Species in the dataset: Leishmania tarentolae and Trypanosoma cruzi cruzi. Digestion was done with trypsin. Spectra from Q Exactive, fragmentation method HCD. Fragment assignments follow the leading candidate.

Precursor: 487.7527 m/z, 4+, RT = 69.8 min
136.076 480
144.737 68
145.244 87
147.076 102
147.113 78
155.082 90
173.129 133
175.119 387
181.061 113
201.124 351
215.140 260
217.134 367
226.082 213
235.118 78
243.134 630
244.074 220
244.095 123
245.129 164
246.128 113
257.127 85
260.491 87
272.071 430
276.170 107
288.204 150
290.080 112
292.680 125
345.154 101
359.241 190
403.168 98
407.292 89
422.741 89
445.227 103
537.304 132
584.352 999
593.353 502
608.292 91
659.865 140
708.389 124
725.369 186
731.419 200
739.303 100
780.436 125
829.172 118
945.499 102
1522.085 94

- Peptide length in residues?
  Length: 17 residues.

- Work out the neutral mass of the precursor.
  The expression (m/z − 1.00728) × 4 evaluates to 1946.982 Da.

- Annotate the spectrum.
  - y1, 175.119
- y2, 288.204
- y3, 359.241
- y5, 593.353
- y9, 945.499
- y10++, 537.304
- b2, 290.080
- b3, 403.168
- b2-H2O, 272.071

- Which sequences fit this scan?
  EC(cam)IEVPFKGGTHPHAIR
Confidence: 99%

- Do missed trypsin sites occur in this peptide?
  1, namely after K8.